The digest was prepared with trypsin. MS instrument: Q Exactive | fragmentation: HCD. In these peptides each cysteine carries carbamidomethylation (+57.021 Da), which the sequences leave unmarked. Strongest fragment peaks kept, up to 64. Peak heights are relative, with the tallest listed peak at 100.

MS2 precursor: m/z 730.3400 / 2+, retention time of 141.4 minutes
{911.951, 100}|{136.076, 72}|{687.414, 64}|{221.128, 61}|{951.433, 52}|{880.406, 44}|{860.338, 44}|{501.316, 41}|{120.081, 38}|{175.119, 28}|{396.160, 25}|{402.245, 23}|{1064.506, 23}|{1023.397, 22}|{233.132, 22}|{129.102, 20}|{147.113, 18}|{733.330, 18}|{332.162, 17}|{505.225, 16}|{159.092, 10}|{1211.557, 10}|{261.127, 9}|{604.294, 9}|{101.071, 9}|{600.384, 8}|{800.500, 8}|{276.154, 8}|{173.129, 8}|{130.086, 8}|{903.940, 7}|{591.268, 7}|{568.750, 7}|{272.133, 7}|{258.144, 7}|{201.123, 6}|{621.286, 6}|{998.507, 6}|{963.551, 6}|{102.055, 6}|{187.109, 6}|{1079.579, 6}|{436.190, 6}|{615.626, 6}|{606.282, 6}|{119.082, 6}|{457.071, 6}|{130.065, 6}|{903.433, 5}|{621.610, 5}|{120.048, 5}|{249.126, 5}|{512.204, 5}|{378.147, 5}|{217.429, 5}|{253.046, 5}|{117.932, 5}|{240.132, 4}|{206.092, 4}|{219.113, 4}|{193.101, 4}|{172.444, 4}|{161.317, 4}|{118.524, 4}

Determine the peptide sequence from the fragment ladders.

Charge 2+ and m/z 730.3400 put the neutral mass of the precursor at 1458.665 Da.

y ions, from the C-terminus, starting at water plus a proton (19.018):
y1 147.113: +128.095 = K
y2 276.154: +129.041 = E
y4 505.225: +229.071 = tentatively D + N, order unknown
y5 604.294: +99.069 = V
y6 733.330: +129.036 = E
y7 880.406: +147.076 = F
y8 951.433: +71.027 = A
y9 1064.506: +113.073 = L/I
y10 1211.557: +147.051 = M(+15.99)
What is left from the last y ion to MH+: 248.12 = tentatively F + T, order unknown

Starting from a proton (1.007), the b series reads from the N-terminus:
b2 249.126: +248.119 = tentatively F + T, order unknown
b3 396.160: +147.034 = M(+15.99)

The steps fix [248.119 Da]M[+15.9949]LAFEV[229.071 Da]EK, where a mass stands for residues that they leave open. L is written for L/I.

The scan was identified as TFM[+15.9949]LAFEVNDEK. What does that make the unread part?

- TF: calculated 248.116, observed 248.119
- ND: calculated 229.070, observed 229.071
Total: 1458.670 Da calculated, 1458.665 Da from the precursor.

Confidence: confident
What each peak is:
y1: 147.11
y2: 276.15
y4: 505.23
y5: 604.29
y6: 733.33
y7: 880.41
y8: 951.43
y9: 1064.51
y10: 1211.56
y10^2: 606.28
b2: 249.13
b3: 396.16
y1-18: 129.10
y1-17: 130.09
y2-18: 258.14
b3-64: 332.16
b3-18: 378.15
a2: 221.13
immonium E: 102.06
immonium F: 120.08